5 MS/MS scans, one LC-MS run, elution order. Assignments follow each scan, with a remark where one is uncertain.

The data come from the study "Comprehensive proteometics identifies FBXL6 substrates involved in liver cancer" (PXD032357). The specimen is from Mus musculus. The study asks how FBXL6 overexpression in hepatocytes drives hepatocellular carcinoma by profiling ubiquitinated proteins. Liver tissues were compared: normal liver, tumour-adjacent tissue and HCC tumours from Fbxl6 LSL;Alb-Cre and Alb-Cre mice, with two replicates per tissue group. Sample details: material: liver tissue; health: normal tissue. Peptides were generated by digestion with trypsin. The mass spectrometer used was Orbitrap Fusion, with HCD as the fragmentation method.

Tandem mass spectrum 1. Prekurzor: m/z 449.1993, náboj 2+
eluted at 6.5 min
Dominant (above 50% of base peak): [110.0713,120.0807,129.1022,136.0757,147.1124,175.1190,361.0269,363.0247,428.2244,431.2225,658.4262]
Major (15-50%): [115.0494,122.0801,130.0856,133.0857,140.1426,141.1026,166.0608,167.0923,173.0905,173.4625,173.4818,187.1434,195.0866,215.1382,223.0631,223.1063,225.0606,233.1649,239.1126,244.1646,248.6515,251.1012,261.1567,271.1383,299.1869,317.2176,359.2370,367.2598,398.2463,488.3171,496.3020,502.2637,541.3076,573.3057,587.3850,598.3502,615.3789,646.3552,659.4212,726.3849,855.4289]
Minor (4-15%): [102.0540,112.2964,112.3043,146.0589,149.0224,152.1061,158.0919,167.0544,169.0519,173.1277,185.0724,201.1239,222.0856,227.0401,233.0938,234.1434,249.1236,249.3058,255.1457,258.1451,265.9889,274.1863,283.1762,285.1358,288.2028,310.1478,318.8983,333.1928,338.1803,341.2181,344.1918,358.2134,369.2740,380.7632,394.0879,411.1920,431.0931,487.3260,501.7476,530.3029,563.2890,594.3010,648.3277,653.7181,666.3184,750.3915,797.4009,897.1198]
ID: no confident match

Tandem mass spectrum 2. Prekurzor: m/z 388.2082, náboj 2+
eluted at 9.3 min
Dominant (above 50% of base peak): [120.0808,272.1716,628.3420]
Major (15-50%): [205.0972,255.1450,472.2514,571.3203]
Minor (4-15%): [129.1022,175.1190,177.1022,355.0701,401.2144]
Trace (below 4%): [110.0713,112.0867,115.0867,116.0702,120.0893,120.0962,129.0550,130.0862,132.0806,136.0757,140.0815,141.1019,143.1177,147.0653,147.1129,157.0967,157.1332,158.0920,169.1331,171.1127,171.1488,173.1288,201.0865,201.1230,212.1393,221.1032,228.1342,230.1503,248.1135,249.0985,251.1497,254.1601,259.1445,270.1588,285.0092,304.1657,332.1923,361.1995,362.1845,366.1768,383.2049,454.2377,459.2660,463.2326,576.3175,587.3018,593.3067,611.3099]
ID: FGVAEPR [0.95]
Order taken from the database: none
Peak identities: 112.0867 [imm(R-17)] | 120.0808 [imm(F)] | 129.1022 [GV-28 internal] | 143.1177 [VA-28 internal] | 157.0967 [GV internal] | 158.0920 [y1-17] | 171.1127 [VA internal] | 175.1190 [y1] | 177.1022 [a2] | 201.0865 [AE internal] | 205.0972 [b2] | 228.1342 [GVA internal] | 254.1601 [y2-18] | 255.1450 [y2-17] | 272.1716 [y2] | 304.1657 [b3] | 383.2049 [y3-18] | 401.2144 [y3] | 454.2377 [y4-18] | 472.2514 [y4] | 571.3203 [y5] | 611.3099 [y6-17] | 628.3420 [y6]

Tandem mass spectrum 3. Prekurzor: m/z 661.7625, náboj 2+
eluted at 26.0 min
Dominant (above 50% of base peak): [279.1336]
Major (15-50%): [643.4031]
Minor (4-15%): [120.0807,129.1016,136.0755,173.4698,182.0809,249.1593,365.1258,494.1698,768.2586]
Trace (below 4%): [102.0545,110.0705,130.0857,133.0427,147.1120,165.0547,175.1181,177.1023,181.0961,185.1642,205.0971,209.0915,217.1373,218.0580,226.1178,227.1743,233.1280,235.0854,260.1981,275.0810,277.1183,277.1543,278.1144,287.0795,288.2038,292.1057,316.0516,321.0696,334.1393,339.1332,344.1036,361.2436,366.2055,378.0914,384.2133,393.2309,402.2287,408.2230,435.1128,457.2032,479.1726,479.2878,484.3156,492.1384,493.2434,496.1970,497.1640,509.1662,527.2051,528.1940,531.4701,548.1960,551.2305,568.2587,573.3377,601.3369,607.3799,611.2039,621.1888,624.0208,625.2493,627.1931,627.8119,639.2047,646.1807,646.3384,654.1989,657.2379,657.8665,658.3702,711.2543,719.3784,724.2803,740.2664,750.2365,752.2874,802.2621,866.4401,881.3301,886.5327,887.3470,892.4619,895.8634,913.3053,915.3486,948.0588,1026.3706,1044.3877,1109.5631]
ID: unknown

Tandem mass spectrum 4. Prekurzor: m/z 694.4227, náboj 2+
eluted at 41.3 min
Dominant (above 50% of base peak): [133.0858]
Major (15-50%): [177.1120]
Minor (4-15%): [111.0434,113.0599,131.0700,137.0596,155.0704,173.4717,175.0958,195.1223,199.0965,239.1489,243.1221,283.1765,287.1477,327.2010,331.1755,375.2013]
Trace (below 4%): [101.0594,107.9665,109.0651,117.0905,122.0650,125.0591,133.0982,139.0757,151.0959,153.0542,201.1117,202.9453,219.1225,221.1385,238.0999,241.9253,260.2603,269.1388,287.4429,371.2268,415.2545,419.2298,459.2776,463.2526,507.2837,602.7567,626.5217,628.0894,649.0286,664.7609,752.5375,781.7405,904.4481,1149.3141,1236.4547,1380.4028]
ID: not identified

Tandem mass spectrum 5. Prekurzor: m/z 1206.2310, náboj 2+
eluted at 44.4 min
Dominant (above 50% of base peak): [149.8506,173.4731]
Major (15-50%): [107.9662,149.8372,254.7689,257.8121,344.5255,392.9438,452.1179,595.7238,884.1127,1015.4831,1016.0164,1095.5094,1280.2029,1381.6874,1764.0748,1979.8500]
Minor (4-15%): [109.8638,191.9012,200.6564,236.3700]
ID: none found